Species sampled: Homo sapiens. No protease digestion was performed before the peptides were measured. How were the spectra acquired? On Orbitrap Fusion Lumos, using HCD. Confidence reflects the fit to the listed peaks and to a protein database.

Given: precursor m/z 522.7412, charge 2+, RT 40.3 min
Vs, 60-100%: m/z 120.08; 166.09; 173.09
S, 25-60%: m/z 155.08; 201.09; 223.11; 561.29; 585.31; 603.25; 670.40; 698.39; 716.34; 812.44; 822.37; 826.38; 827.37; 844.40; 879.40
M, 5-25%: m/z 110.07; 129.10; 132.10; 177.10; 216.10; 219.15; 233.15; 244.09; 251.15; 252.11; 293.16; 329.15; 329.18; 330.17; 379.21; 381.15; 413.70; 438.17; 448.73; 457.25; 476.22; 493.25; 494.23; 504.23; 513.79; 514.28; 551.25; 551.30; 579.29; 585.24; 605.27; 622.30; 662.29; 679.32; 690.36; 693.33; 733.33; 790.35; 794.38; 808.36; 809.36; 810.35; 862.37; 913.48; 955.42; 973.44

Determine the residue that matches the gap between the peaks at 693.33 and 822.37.
It works out to 129.04, which fits glutamate (E) (residue mass 129.04).

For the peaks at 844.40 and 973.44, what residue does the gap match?
The two peaks differ by 129.04; this matches glutamate (E), residue mass 129.04.

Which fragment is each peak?
110.07 is Imm-H | 120.08 is Imm-F | 166.09 is y1+ | 173.09 is a2+ | 201.09 is b2+ | 216.10 is int. NE-CO | 223.11 is y2+ | 244.09 is int. NE | 251.15 is int. LH | 252.11 is int. HN | 329.15 is b3+ | 379.21 is int. QLH | 381.15 is int. HNE | 413.70 is y7-H2O++ | 438.17 is int. HNEG | 493.25 is int. QLHN | 494.23 is int. LHNE | 579.29 is b5+ | 585.24 is y5-H2O+ | 603.25 is y5+ | 693.33 is b6+ | 716.34 is y6+ | 794.38 is a7+ | 822.37 is b7+ | 826.38 is y7-H2O+ | 827.37 is y7-NH3+ | 844.40 is y7+ | 862.37 is b8-NH3+ | 879.40 is b8+ | 955.42 is y8-H2O+ | 973.44 is y8+

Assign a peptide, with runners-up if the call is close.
{"AEQLHNEGF": 0.99}

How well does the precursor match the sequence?
Theoretical m/z = 522.7409, thus error = +0.6 ppm.

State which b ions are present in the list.
b2, b3, b5, b6, b7 and b8.

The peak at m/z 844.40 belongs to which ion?
The m/z 844.40 peak is y7+, meaning the last 7 residues (QLHNEGF), charge 1+.

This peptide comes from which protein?
Carbamoyl-phosphate synthase [ammonia], mitochondrial (CPS1, P31327), residues 1378 to 1386.